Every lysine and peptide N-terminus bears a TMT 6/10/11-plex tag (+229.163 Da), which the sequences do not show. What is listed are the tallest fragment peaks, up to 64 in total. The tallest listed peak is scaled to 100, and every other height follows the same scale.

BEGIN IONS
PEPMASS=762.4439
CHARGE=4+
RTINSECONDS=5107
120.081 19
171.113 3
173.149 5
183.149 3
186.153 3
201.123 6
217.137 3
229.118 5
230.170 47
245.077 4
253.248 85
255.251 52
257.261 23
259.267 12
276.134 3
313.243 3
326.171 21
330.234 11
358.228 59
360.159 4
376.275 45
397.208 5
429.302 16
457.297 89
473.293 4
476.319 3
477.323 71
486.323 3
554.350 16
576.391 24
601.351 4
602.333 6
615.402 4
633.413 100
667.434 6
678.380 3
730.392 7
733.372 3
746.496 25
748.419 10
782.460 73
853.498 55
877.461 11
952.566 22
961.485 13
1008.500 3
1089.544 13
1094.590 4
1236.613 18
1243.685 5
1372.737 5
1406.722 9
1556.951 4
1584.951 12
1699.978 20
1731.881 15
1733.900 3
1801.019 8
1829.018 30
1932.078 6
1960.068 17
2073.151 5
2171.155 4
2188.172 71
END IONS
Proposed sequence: QVPIDAVFQKDEMIDIIGVTK
Match confidence: firm, 99%
Molecular formula: C130[13C]12H235N28[15N]3O39S; Mass error: +2.4 ppm; Matched intensity: 76%; Bond coverage: 18 of 20; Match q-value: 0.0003; From protein: 60S ribosomal protein L3 (KIW84_065169, A0A9D4WFY5); Residues: 205-225; Taxon: Pisum sativum; Order not fixed by the main ion series: F8-K10
Peak identities:
120.08,immonium F
171.11,internal AV
201.12,internal VT
229.12,internal ID
230.17,tag ion
245.08,internal DE
276.13,internal FQ
326.17,internal PID
330.23,a1
358.23,b1
360.16,internal MID
376.28,y1
397.21,internal PIDA
429.30,a2
457.30,b2
473.29,internal KD
477.32,y2
486.32,internal QK
554.35,b3
576.39,y3
601.35,y9-NH3++
602.33,internal KDE
615.40,y4-H2O
633.41,y4
667.43,b4
730.39,internal QKDE
733.37,internal KDEM
746.50,y5
748.42,internal FQKD
782.46,b5
853.50,b6
952.57,b7
1094.59,b15++
1556.95,a10
1584.95,b10
1699.98,b11
1801.02,a12
1829.02,b12
1960.07,b13
2073.15,b14
2171.16,b15-NH3
2188.17,b15

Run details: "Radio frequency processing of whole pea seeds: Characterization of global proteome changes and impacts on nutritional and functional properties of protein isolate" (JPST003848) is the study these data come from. The sample was sourced from Lathyrus oleraceus subsp. oleraceus. Recorded for this sample: material: seed protein isolate. Digestion of the proteins employed trypsin. Spectra from Q Exactive.